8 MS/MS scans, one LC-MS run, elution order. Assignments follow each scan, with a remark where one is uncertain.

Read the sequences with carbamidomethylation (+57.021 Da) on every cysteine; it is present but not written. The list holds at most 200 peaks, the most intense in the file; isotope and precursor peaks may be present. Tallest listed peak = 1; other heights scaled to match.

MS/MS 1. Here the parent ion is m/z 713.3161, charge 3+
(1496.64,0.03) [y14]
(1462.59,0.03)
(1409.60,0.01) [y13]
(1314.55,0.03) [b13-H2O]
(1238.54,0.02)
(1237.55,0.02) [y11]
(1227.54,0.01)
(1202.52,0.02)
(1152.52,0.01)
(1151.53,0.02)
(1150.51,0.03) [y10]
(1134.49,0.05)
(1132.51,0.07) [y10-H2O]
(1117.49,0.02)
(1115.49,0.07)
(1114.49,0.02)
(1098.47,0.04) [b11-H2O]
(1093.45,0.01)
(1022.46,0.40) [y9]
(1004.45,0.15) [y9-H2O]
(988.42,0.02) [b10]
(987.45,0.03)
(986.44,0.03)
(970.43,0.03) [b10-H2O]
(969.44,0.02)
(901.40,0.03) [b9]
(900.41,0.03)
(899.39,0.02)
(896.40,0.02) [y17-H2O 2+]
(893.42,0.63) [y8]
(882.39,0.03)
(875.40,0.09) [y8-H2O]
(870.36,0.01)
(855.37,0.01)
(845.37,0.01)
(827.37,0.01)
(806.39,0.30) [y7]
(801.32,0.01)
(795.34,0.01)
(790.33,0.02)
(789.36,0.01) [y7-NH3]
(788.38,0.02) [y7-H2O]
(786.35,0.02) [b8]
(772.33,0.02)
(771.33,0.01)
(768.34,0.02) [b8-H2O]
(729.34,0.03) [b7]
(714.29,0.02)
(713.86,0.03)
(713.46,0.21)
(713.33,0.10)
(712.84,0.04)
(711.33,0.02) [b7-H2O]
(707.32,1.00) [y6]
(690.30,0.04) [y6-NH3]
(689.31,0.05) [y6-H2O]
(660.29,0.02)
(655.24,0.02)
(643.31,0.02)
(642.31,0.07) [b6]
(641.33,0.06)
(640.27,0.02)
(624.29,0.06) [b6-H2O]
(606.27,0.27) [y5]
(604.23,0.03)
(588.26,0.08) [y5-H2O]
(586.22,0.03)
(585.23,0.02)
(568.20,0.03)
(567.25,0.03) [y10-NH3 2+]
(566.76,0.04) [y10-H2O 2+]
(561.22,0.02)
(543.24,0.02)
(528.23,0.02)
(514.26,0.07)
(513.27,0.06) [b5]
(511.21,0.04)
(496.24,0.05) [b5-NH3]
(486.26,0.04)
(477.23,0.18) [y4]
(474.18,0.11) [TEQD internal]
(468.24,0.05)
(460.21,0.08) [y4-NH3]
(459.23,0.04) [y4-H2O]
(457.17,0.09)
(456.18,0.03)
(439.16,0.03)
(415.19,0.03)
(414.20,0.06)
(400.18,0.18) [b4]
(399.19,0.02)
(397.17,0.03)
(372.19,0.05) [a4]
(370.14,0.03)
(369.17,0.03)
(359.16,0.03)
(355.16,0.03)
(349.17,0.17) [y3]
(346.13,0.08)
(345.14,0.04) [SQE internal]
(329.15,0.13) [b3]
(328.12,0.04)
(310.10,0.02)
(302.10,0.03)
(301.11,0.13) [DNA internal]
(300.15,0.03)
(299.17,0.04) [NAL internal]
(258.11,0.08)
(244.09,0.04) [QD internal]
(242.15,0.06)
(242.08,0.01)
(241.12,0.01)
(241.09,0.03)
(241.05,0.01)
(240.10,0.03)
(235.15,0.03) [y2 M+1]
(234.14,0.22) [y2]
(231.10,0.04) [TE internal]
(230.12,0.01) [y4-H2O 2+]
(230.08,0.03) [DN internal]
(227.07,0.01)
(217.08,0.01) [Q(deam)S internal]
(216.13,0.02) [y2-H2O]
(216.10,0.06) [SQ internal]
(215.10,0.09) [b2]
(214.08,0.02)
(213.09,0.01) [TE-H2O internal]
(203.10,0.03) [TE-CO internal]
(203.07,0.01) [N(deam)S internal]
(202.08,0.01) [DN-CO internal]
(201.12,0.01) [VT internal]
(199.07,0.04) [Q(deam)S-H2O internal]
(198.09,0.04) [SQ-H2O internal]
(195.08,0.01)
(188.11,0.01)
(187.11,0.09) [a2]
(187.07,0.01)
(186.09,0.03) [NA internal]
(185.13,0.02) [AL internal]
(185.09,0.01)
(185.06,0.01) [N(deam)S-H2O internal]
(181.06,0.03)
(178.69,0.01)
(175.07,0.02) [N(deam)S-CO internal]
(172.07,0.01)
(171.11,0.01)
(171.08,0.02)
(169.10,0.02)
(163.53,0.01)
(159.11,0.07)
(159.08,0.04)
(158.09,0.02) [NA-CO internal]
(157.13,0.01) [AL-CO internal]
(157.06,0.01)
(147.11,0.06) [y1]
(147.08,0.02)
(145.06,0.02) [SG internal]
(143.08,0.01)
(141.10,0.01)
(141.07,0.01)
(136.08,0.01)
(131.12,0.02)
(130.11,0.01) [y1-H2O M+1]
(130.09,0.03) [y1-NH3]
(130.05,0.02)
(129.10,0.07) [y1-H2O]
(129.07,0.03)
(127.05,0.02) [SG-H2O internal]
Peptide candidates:
* VDNALQ(deam)SGN(deam)SQESVTEQDSK [90%]

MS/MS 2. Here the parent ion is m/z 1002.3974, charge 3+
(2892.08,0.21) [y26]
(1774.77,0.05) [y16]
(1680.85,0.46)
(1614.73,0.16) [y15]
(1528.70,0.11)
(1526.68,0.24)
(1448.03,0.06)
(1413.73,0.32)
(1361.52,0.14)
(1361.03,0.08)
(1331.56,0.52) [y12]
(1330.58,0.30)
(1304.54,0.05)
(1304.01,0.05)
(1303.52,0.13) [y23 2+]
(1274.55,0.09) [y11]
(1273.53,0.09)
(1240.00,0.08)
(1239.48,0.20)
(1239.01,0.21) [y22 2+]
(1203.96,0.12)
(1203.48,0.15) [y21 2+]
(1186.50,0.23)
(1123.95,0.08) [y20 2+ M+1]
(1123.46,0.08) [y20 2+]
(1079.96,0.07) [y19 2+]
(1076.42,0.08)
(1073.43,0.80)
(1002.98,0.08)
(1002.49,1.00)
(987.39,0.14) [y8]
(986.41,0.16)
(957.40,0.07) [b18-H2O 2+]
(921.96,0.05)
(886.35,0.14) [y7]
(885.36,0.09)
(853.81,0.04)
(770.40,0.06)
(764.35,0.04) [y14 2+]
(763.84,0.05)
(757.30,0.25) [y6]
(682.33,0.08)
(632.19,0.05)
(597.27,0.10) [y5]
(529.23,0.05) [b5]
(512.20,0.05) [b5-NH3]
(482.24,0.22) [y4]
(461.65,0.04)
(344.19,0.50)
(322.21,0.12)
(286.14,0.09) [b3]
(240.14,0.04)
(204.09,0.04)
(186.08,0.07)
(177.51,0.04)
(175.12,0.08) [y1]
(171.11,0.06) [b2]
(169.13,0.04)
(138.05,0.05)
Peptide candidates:
* LGN(deam)NEACSSCHCSPVGSLSTQ(deam)CDSYGR [65%]
* LGNN(deam)EACSSCHCSPVGSLSTQ(deam)CDSYGR [30%]
Same sequence; the site is what is uncertain.

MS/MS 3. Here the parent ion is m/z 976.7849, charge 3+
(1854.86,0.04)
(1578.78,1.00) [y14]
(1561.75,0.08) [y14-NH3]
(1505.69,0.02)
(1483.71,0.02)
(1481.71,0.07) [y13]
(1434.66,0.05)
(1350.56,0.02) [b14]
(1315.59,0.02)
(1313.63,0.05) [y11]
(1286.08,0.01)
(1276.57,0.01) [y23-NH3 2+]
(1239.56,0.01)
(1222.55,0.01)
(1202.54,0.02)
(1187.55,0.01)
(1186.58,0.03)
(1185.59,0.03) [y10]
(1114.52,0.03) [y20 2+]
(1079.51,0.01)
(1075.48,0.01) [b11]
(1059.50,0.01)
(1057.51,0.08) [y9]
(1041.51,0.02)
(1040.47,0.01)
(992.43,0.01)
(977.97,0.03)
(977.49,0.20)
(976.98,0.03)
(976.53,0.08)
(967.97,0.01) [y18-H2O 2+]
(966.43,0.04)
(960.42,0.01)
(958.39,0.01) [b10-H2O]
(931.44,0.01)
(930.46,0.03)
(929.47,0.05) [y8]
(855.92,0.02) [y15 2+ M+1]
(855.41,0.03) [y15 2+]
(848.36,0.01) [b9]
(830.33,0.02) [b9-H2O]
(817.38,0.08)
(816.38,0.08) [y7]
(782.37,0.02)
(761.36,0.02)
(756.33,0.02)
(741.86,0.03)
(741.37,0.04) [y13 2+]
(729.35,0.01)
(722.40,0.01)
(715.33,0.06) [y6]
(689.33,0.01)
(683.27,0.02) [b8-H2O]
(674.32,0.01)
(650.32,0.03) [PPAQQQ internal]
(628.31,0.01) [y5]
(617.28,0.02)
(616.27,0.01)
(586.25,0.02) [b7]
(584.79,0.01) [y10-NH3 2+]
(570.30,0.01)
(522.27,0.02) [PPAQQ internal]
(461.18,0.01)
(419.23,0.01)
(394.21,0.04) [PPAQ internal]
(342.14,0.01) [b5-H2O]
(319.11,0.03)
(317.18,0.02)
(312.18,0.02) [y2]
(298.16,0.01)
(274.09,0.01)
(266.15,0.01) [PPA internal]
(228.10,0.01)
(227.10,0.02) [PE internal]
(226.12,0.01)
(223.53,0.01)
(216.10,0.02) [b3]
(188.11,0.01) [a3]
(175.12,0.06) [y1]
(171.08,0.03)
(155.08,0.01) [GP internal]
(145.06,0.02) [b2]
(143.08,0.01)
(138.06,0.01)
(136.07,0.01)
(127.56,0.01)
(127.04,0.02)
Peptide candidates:
* SGASGPEN(deam)FQVGSMPPAQQQITSGQMHR [55%]
* SGASGPENFQ(deam)VGSMPPAQQQITSGQMHR [40%]
Same sequence; the site is what is uncertain.

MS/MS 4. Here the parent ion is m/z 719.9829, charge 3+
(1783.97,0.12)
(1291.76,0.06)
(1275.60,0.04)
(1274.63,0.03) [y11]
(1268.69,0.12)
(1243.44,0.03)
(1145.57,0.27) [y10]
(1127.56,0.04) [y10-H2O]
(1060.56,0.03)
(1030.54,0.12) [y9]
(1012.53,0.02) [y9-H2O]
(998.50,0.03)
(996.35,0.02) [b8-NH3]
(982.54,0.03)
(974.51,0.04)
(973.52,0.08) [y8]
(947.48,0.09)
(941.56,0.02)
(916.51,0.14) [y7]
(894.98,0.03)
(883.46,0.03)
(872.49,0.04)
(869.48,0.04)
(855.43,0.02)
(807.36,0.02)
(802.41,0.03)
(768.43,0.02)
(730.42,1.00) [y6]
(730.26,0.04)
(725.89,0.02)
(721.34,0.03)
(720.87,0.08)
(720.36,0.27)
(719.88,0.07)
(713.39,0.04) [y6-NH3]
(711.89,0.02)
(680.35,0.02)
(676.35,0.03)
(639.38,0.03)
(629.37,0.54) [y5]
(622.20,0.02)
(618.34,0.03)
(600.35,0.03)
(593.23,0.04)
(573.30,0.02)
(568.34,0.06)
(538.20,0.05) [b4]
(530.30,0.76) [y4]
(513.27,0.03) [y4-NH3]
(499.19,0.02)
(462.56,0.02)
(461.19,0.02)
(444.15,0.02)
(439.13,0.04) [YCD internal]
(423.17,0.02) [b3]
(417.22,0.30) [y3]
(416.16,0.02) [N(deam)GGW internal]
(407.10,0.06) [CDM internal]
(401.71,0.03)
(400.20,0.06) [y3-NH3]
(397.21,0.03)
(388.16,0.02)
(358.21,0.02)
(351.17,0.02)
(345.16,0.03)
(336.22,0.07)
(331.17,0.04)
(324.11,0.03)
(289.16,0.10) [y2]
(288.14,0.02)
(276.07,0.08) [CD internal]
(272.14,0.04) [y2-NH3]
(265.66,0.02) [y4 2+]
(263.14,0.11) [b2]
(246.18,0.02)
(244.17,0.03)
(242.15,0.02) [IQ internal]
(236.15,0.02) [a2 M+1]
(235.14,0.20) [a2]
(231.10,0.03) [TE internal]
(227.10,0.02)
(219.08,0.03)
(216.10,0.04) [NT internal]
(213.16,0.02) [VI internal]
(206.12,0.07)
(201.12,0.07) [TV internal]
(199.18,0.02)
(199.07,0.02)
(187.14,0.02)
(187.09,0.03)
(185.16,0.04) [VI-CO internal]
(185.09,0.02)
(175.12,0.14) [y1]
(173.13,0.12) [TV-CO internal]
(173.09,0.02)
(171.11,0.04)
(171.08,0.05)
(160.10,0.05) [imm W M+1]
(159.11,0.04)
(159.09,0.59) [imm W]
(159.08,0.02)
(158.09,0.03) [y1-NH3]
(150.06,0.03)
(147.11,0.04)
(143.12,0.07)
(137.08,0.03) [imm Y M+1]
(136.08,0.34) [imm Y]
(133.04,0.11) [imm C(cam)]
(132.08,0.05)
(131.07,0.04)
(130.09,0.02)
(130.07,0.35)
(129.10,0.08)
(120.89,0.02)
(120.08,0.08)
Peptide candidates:
* VYCDMNTEN(deam)GGWTVIQNR [40%]

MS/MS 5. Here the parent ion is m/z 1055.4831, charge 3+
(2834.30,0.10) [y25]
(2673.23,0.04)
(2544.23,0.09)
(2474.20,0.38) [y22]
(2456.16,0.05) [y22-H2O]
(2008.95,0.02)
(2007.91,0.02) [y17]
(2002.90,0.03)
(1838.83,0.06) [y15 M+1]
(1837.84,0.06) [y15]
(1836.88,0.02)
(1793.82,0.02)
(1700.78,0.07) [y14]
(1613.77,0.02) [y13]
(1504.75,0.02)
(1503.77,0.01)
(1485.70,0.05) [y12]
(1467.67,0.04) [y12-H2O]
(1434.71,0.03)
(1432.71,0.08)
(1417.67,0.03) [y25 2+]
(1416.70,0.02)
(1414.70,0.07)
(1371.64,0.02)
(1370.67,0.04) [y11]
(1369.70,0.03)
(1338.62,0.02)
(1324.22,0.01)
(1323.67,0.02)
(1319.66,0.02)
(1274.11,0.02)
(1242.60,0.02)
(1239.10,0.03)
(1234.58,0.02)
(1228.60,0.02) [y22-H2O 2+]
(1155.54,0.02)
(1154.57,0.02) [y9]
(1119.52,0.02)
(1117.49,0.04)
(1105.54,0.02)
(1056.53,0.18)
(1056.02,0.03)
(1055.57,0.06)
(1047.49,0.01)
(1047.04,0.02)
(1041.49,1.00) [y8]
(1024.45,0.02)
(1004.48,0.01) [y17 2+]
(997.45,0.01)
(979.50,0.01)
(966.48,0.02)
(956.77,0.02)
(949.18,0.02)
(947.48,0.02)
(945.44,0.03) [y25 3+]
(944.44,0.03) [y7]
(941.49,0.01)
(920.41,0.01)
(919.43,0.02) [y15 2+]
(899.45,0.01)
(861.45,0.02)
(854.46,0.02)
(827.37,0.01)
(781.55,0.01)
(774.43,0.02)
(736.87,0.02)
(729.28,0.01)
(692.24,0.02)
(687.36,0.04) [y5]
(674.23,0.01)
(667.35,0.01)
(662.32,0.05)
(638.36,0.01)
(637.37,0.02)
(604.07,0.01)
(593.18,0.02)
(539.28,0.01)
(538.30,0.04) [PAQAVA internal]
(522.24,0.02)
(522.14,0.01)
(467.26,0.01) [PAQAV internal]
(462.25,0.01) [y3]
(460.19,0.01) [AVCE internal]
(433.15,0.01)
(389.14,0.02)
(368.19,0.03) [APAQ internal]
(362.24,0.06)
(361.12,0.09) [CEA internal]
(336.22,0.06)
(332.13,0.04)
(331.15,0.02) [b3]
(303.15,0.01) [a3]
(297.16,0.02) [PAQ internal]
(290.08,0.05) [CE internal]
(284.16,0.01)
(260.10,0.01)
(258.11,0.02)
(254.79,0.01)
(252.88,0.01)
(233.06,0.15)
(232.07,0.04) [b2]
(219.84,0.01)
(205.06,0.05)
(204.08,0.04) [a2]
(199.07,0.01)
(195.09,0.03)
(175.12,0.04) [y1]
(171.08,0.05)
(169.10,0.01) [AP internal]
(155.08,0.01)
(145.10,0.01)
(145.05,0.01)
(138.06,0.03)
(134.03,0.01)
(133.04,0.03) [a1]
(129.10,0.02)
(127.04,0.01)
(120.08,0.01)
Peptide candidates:
* CAVCEAPAQAVAVHSQDQ(deam)SIPPCPQTWR [75%]

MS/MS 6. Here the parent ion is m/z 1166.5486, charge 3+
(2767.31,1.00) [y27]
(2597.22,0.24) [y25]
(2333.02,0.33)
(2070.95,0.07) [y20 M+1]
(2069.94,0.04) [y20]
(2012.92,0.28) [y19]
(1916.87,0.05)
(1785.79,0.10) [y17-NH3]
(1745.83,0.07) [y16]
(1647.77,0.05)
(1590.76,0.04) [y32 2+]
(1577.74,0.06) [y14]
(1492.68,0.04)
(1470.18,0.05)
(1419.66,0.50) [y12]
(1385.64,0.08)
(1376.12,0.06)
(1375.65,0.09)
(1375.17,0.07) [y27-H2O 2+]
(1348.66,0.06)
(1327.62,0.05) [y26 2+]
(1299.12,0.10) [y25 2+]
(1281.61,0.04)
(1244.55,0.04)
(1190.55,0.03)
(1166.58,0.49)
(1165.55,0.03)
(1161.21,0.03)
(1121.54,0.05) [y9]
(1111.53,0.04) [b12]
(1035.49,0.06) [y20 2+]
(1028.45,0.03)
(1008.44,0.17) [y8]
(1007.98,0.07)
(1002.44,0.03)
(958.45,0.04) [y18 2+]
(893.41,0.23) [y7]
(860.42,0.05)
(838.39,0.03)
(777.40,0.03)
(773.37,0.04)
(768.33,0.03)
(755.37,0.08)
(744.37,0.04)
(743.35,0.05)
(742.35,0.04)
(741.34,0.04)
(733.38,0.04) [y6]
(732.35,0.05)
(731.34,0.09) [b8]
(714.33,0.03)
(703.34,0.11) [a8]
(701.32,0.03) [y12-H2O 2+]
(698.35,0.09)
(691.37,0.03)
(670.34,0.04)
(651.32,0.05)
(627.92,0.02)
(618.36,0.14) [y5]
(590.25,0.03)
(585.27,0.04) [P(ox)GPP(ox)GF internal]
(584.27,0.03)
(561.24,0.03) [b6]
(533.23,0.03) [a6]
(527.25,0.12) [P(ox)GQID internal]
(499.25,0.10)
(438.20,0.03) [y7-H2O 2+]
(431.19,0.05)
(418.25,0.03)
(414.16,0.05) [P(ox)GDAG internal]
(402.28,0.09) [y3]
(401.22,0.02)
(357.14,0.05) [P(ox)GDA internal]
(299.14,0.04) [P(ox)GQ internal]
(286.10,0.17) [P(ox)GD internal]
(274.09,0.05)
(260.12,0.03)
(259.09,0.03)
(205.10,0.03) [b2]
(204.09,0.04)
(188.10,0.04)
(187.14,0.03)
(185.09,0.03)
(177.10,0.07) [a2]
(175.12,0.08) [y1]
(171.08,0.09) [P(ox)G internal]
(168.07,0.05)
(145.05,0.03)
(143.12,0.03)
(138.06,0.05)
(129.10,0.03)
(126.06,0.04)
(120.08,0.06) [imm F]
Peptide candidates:
* GFP(ox)GDAGLP(ox)GPP(ox)GFLGPP(ox)GPAGTP(ox)GQIDCDTDVKR [70%]

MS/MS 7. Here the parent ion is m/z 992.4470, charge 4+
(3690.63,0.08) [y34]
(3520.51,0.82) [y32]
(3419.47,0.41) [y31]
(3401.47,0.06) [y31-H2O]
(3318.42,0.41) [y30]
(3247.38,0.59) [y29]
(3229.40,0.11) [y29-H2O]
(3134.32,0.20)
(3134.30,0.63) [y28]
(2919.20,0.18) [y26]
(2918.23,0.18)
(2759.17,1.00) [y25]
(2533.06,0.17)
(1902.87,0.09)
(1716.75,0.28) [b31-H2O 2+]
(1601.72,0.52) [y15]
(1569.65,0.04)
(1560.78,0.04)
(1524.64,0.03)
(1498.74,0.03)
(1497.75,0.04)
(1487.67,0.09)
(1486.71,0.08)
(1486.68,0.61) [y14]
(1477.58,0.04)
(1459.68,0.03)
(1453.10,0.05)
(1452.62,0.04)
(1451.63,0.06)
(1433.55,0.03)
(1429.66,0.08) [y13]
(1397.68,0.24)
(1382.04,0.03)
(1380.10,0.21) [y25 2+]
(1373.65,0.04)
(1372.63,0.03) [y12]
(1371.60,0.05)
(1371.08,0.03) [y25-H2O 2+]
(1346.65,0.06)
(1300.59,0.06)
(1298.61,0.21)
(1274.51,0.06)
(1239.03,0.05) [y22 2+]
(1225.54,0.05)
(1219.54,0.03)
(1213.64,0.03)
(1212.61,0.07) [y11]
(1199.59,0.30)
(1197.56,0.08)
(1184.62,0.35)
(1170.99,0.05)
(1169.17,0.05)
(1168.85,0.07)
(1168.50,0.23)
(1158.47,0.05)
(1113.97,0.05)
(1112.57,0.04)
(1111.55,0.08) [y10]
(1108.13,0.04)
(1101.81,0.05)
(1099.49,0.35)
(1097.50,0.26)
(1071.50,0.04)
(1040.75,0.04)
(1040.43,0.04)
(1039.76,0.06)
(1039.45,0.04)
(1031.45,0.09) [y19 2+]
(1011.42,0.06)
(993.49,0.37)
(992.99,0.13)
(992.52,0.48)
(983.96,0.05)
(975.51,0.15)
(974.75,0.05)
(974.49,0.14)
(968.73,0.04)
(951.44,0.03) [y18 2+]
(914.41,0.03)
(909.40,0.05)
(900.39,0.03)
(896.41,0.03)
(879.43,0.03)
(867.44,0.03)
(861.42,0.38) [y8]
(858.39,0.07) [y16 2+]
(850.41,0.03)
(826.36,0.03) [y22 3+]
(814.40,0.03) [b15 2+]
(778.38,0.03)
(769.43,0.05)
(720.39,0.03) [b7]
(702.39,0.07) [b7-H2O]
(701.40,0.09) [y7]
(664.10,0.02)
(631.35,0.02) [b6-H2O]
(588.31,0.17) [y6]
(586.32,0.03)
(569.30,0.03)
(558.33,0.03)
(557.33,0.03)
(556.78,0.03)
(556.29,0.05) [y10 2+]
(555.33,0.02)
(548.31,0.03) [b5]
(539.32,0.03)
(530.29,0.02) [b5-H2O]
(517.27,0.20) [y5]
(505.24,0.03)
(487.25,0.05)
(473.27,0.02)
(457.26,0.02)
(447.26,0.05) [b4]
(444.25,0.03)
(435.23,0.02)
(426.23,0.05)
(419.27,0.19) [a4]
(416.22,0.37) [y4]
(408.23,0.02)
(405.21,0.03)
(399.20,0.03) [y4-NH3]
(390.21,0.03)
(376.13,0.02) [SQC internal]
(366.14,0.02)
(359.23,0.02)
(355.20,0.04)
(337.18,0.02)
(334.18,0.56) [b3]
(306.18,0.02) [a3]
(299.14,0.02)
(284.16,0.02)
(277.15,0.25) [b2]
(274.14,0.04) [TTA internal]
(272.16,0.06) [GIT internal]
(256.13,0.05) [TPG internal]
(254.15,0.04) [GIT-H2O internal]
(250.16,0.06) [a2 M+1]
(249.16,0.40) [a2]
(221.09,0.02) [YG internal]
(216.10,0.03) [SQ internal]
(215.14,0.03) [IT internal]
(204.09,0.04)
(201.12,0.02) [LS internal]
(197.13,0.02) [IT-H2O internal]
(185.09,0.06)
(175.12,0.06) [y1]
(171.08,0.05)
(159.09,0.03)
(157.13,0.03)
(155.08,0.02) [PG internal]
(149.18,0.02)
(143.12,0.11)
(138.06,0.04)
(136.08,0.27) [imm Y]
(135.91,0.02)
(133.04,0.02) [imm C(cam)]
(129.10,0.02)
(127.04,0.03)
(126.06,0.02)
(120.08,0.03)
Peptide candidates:
* LYGITTALSQCPQGHN(deam)YCSVNN(deam)GGCTHLCLATPGSR [65%]
* LYGITTALSQCPQ(deam)GHNYCSVNN(deam)GGCTHLCLATPGSR [15%]
* LYGITTALSQCPQGHNYCSVN(deam)N(deam)GGCTHLCLATPGSR [10%]
Same sequence; the site is what is uncertain.

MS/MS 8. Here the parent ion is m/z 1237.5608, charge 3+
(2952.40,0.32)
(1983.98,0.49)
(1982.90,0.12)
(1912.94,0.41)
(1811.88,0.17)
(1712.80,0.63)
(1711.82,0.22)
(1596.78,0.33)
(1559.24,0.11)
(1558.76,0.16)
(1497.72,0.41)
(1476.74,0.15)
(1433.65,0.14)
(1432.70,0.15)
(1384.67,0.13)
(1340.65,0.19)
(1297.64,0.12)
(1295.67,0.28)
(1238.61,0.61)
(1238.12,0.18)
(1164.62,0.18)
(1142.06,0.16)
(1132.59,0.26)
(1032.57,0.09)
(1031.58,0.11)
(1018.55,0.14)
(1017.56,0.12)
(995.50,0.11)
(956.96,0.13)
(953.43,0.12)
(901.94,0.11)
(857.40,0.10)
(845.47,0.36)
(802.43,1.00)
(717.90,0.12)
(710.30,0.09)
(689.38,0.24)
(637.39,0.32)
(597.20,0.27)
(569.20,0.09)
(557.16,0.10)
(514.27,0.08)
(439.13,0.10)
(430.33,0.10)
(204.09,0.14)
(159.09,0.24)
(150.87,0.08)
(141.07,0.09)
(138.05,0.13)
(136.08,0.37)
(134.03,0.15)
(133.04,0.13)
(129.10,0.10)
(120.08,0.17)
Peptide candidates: no reliable match

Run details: Sample organism: Homo sapiens. Experimental condition: material: laser-microdissected glomeruli (FFPE kidney biopsy). The peptides come from proteins digested with trypsin.